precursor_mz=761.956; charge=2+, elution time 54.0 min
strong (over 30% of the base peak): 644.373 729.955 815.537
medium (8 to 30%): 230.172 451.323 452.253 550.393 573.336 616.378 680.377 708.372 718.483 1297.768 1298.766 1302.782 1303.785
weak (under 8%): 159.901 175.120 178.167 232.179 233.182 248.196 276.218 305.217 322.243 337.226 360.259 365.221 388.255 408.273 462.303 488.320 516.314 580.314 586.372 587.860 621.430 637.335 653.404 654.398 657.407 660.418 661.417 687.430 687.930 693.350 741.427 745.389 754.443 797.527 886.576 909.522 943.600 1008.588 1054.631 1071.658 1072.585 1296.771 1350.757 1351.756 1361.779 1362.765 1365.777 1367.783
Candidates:
#1 (tmtpro)-M(ox)QGAPPAVK(tmtpro) - 99%
Mods: a TMTpro tag on the N-terminus, oxidation on M1 and a TMTpro tag on K9
Elemental formula: C55[13C]14H117N13[15N]4O18S
Calculated monoisotopic mass: 1521.8834 Da
Explained intensity: 68%
Bonds covered: 8 of 8
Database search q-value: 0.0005
Protein's organism: Mus musculus
Measured neutral mass: 1521.897 Da
Identified fragments:
tag ion	305.217
internal PPAV	365.221
y5++	408.273
y1	451.323
b1	452.253
b2-CH4SO	516.314
y2	550.393
b3-CH4SO	573.336
b2	580.314
y3	621.430
b3	637.335
b4-CH4SO	644.373
a4	680.377
b4	708.372
y4	718.483
parent-CH4SO++	729.955
b5-CH4SO	741.427
y5	815.537
y6	886.576
b7-CH4SO	909.522
y7	943.600
b8-CH4SO	1008.588
y8-NH3	1054.631
y8	1071.658
b8	1072.585

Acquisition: Organism: Mus musculus. The study examines how protein solubility changes in the mouse hippocampus during aging, profiling soluble and insoluble protein fractions. Samples from different ages and fractions were labelled with 18-plex TMT, pooled, and fractionated by basic pH reverse phase chromatography, so each run holds all conditions. Sample details: run type: fraction series; material: hippocampus; fraction: 6. Proteins were cut into peptides with trypsin. Setup: Orbitrap Exploris 480, HCD.